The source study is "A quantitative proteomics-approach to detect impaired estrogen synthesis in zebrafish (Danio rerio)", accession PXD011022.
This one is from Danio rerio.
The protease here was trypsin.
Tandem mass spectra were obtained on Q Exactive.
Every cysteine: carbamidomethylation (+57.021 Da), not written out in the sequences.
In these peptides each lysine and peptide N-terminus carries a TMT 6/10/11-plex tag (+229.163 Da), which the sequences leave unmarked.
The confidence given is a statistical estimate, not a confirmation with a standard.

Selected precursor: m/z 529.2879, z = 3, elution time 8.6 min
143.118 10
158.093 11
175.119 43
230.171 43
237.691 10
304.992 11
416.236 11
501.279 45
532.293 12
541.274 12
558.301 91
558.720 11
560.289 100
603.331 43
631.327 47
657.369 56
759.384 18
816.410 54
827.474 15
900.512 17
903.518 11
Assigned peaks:
ion	m/z
y1	175.119
y5	501.279
y6	558.301
y7	657.369
y9	827.474
b2	416.236
b4	560.289
b5	631.327
b6	759.384
b7	816.410
y1-NH3	158.093
y6-NH3	541.274
a4	532.293
a5	603.331
cleaved tag	230.171
Shortlist:
#1 GESGAQGLVGPTGAR | 0.99
Mods: only the fixed ones
Formula: C63[13C]4H113N20[15N]O23
Intensity explained: 90%
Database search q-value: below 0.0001
Protein match: Chihuahua (col1a1a, Q6U1J5)
Position in protein: 766-780
Residues the ladder does not order: G1-E2, S3-G4, P11-A14